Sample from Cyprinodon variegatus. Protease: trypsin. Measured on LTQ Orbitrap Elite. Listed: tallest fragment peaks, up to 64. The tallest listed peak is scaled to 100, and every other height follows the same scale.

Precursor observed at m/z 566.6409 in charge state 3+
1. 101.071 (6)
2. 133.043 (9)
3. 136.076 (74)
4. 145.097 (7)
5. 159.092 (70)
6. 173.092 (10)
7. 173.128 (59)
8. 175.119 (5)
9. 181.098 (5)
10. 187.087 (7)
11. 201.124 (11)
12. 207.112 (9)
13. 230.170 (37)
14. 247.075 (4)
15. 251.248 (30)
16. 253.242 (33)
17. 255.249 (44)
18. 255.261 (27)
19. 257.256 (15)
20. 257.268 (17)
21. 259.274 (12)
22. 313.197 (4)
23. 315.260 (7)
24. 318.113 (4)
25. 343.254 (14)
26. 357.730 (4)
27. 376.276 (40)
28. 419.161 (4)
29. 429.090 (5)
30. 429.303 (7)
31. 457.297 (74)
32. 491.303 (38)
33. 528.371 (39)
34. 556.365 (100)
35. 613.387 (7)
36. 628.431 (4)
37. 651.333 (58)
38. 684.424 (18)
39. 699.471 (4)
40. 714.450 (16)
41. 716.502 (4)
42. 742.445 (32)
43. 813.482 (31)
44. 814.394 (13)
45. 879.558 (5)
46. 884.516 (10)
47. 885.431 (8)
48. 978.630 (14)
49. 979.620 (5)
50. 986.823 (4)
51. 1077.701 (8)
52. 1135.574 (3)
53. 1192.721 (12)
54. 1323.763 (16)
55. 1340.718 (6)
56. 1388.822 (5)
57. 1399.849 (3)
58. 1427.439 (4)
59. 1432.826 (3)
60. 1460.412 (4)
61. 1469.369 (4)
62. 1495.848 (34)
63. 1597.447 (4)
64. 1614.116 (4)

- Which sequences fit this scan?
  {"(tmt)-LNVWAAYC(cam)DK(tmt)": "99%"}

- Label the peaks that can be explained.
  b3+ 556.365, imm Y 136.076, b2+ 457.297, imm W 159.092, y3+ 651.333, y1+ 376.276, a3+ 528.371, y2+ 491.303, tag ion 230.170, b4+ 742.445, b5+ 813.482, a4+ 714.450, b1+ 343.254, y4+ 814.394, b6+ 884.516, imm C(cam) 133.043, y5+ 885.431, a1+ 315.260, a2+ 429.303

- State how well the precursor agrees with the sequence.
  The calculated m/z is 566.6410, so the error is -0.2 ppm.

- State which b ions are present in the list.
  b1, b2, b3, b4, b5 and b6.